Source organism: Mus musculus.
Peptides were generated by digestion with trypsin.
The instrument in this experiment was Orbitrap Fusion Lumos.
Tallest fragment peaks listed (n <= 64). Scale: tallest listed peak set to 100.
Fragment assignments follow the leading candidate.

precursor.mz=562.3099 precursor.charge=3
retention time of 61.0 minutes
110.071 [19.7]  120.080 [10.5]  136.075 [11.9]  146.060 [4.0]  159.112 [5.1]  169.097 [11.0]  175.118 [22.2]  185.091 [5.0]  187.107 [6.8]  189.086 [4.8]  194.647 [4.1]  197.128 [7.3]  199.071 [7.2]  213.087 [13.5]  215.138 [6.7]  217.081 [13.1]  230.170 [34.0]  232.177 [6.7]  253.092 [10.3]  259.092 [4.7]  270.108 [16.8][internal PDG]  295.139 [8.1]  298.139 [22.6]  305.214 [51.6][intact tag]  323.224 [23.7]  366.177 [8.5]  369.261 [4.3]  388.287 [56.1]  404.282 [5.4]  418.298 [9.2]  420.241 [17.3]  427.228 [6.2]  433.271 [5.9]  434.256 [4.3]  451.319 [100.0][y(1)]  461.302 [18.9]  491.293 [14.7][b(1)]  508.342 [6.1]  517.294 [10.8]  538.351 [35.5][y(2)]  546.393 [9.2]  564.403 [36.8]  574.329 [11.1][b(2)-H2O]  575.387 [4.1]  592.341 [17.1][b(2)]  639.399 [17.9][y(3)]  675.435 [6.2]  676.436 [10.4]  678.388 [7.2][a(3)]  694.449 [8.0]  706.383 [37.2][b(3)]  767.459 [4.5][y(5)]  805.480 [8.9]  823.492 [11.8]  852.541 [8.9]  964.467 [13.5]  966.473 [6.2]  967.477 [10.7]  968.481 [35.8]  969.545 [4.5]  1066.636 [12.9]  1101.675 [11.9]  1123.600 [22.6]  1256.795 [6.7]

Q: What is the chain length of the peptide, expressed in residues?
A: It contains 10 residues.

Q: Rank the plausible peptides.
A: (+304.21)-WTNPDGATSK(+304.21)
Probability correct: 99%
Could also be: none